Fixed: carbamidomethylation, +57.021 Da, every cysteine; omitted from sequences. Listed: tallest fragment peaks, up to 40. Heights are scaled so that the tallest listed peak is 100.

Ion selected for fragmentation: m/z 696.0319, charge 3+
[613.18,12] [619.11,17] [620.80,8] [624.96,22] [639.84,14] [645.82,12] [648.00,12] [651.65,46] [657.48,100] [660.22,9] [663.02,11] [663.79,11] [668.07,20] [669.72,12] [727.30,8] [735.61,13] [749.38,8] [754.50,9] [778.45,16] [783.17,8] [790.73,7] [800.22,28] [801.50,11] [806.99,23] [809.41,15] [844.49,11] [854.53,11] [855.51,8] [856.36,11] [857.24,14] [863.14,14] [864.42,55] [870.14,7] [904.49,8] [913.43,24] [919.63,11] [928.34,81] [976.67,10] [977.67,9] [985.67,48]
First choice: DEINERLKKLTEEQQNV
Conf.: fairly high
Formula: C87H148N26O33 | Precursor error: +1.8 ppm | Intensity explained: 24% | Cleavages seen: 5 of 16 | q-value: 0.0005 | Protein: Switch-activating protein 1 (sap1, P40847) | Order not fixed by the main ion series: D1-L10, T11-E12, N16-V17
Fragment ions:
- 620.80: b10^2
- 735.61: b12^2
- 800.22: b13^2
- 864.42: b14^2
- 928.34: b15^2

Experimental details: Taxon: Schizosaccharomyces pombe OY26. The sample: strain: oy26; material: whole cell lysate; extract: in-gel digest with AspN. Proteins were proteolysed with Asp-N. For these measurements the instrument was LTQ Orbitrap Elite and fragmentation was done by CID. Expect fragment mass errors of up to 0.5 m/z.